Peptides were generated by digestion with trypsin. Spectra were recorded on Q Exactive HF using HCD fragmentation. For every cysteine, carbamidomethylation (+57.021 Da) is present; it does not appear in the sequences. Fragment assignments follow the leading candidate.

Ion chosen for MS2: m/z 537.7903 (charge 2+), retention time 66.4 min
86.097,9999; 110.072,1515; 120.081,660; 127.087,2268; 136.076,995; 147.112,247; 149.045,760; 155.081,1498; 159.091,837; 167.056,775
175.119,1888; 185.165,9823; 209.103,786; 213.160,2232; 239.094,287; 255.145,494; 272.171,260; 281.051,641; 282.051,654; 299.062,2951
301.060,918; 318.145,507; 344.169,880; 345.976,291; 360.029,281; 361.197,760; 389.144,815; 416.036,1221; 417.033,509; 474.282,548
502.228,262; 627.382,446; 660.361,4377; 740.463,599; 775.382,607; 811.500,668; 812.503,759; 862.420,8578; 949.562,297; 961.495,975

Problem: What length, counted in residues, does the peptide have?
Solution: 8 residues in total.

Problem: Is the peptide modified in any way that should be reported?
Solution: No modification to report.

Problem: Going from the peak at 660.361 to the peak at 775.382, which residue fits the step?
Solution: For a gap of 115.021, the match is aspartate (D), with residue mass 115.027.

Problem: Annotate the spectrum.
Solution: 175.119: y1 | 361.197: y2 | 474.282: y3 | 660.361: y4 | 775.382: y5 | 862.420: y6 | 961.495: y7 | 213.160: b2 | 344.169: y2-NH3 | 185.165: a2 | 389.144: internal SDW | 502.228: internal SDWL | 86.097: imm(L/I) | 159.091: imm(W)

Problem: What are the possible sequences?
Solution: LVSDWLWR
Match confidence: 99%

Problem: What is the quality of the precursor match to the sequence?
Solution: +0.2 ppm, based on a calculated m/z of 537.7902.

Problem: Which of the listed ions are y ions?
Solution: y1, y2, y3, y4, y5, y6 and y7.